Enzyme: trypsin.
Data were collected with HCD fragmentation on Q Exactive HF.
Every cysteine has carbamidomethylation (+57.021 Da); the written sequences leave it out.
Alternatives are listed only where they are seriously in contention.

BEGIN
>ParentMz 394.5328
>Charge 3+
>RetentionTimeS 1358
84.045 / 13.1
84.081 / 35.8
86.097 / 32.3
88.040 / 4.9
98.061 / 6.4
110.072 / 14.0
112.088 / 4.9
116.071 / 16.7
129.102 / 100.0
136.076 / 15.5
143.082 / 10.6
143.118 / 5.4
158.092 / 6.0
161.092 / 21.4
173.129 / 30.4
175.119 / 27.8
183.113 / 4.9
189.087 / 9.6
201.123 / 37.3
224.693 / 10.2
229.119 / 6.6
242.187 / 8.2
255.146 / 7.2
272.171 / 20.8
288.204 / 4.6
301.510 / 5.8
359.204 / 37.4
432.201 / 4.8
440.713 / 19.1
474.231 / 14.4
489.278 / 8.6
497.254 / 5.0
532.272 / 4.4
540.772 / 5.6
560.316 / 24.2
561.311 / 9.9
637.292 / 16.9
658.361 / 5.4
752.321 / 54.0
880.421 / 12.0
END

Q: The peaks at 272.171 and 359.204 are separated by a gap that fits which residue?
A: The distance between the peaks is 87.033, which fits the residue mass of serine (S), 87.032.

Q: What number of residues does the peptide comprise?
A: 10 residues.

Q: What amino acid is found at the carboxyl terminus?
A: R, that is, arginine.

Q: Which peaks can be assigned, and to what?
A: 84.081 immonium K-17 | 86.097 immonium L/I | 88.040 immonium D | 112.088 immonium R-17 | 136.076 immonium Y | 158.092 y1-17 | 161.092 a2 | 173.129 internal SL-28 | 175.119 y1 | 183.113 internal SL-18 | 189.087 b2 | 201.123 internal SL | 242.187 internal LK | 255.146 y2-17 | 272.171 y2 | 359.204 y3 | 432.201 y7-17^2+ | 440.713 y7^2+ | 474.231 y4 | 497.254 y8^2+ | 540.772 y9^2+ | 637.292 y5 | 752.321 y6 | 880.421 y7

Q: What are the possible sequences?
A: TSLKDYDSPR (0.99)